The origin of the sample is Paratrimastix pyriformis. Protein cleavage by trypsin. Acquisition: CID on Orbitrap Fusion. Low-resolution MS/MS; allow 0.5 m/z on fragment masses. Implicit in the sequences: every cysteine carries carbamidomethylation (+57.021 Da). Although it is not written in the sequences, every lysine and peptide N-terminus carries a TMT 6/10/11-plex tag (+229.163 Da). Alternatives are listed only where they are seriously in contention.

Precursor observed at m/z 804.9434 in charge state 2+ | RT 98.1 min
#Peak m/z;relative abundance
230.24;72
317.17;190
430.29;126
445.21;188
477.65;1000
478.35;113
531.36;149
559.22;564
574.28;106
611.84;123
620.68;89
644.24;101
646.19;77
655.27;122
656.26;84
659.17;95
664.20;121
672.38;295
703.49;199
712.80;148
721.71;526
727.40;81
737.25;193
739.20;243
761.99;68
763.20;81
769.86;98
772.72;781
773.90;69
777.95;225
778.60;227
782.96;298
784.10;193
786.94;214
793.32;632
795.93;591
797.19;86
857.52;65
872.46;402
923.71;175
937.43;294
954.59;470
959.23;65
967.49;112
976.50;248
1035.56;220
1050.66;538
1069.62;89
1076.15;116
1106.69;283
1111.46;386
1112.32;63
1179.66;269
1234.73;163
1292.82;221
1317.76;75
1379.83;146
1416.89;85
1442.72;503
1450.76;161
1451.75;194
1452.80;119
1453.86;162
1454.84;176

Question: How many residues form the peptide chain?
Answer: The peptide is 12 residues long.

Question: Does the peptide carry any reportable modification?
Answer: None to report.

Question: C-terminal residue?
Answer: Arginine (R)

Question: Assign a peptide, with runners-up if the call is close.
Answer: SIELEAYAQTVR
Conf.: 99%
Next best: nothing close

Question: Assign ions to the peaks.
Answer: 317.17 [b1]; 430.29 [b2]; 531.36 [a3]; 559.22 [b3]; 574.28 [y5]; 672.38 [b4]; 737.25 [y6]; 795.93 [parent-H2O++]; 872.46 [b6]; 937.43 [y8]; 1035.56 [b7]; 1050.66 [y9]; 1106.69 [b8]; 1179.66 [y10]; 1234.73 [b9]; 1292.82 [y11]; 1317.76 [b10-H2O]; 1416.89 [b11-H2O]

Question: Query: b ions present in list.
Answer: b1, b2, b3, b4, b6, b7, b8 and b9.

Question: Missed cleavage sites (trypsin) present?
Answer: No missed sites.

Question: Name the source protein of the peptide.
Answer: Vps51 (PAPYR_5388, A0ABQ8UI03), residues 162 to 173.

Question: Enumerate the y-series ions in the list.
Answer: y5, y6, y8, y9, y10 and y11.